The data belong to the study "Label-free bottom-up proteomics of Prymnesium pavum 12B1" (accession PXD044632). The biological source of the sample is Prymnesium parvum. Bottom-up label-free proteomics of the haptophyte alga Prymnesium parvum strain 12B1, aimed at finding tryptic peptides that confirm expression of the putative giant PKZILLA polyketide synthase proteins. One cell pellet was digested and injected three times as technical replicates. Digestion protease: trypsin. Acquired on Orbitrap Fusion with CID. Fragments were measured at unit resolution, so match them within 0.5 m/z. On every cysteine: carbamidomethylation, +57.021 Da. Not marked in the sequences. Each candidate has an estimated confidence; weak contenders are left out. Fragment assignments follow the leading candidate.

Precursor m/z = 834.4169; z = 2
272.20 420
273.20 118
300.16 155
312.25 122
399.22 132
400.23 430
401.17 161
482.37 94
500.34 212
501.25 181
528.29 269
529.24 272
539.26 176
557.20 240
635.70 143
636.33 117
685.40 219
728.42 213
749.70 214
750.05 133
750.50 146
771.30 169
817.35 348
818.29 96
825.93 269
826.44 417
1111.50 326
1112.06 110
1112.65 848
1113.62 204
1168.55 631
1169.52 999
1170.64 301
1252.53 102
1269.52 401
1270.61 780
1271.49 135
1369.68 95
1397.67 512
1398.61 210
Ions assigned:
mz,ion
400.23,y4
528.29,y5
728.42,y7
1111.50,y11
1168.55,y12
1269.52,y13
749.70,y15^2
300.16,b3
399.22,b4
500.34,b5
557.20,b6
1252.53,y13-NH3
482.37,b5-H2O
539.26,b6-H2O
636.33,b7-H2O
529.24,a6
272.20,y2 or a3
401.17,y4 iso1
Peptide call: AVEVTGPNGDTVQGAPR
Probability: 0.99
PTMs: none | Chemical formula: C69H114N22O26 | Calculated mass: 1666.8275 Da | Precursor mass error: -4.9 ppm | Bonds covered: 8 of 16 | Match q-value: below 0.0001 | From protein: CSD domain-containing protein (AB1Y20_005265, A0AB34J5C2) | Residues: 162-178 | Stretches of unproven order: A1-V2, P7-D10, T11-V12, G14-R17